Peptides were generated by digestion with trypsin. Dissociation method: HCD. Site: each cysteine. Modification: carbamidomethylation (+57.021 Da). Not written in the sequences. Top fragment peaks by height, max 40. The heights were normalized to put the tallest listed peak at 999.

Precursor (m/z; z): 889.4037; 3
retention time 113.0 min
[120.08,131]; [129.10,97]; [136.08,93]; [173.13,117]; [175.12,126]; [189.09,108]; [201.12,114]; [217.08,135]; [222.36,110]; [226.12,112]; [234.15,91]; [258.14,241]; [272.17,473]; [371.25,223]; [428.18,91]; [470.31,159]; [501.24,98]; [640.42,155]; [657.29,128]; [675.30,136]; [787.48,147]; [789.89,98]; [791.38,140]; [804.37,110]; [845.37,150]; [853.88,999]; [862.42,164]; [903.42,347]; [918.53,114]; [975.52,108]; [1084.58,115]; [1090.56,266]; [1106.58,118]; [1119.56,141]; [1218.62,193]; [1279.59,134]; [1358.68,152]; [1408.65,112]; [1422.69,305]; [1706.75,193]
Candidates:
1. DTGSSNLWVPSNECGSLACFLHSK: fairly high, 90%
Modified residues: only the fixed ones
Elemental formula: C113H172N32O39S2
Share of listed intensity explained: 53%
Backbone bonds with an ion: 11 of 23
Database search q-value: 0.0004
Specificity: one end was not made by the enzyme
Stretches of unproven order: D1-T2, G3-L7, P10-N12, G15-S16, C19-H22, S23-K24
Fragment matches:
- F immonium, 120.08
- y1-H2O, 129.10
- internal SL-CO, 173.13
- a2, 189.09
- internal SL, 201.12
- b2, 217.08
- y2, 234.15
- internal PSNE, 428.18
- internal SNLW, 501.24
- b7-H2O, 657.29
- b7, 675.30
- y6, 791.38
- y15-NH3++, 845.37
- y15++, 853.88
- y7, 862.42
- y16++, 903.42
- y8, 975.52
- y10, 1119.56
- y11, 1279.59
- y12, 1408.65
- y15, 1706.75